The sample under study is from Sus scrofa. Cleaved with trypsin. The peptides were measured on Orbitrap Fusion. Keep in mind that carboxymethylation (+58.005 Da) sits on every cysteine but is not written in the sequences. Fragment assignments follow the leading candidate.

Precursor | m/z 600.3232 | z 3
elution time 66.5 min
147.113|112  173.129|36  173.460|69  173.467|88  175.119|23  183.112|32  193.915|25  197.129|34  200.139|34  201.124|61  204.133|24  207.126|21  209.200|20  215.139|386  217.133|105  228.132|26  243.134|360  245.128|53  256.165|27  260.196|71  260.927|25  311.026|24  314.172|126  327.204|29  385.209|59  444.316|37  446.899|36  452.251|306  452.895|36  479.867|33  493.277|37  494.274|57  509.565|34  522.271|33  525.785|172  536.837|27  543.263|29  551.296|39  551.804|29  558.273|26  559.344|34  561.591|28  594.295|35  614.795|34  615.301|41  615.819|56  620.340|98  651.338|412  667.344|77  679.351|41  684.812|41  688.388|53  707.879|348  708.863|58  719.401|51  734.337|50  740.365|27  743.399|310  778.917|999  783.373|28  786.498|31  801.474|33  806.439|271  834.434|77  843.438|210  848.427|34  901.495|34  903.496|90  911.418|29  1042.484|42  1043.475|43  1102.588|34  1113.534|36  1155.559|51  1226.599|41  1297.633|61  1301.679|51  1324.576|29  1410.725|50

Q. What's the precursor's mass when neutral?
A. Neutral mass = 3 × (m/z − 1.00728) = 1797.948 Da.

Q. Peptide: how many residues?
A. A total of 17 residues.

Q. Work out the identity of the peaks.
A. 778.917 y15^2; 651.338 y12^2; 215.139 a2; 243.134 b2; 707.879 y13^2; 743.399 y14^2; 843.438 y16^2; 314.172 b3; 147.113 y1; 834.434 y16-H2O^2; 260.196 y2; 385.209 b4; 615.819 y11^2; 1301.679 y12; 1226.599 b12; 551.296 y10^2; 444.316 y4; 327.204 AAIA internal; 256.165 AAI internal

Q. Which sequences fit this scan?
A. LEAAIAEAEDRGELALK
Match probability: 99%
Next best: nothing close

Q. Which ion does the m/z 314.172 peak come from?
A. m/z 314.172 is assigned as b3, that is, the first 3 residues (LEA), charge 1+.

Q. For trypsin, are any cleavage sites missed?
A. 1, after R11.

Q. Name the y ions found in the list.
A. y1, y2, y4, y10, y11, y12, y13, y14, y15 and y16.

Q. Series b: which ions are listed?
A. b2, b3, b4 and b12.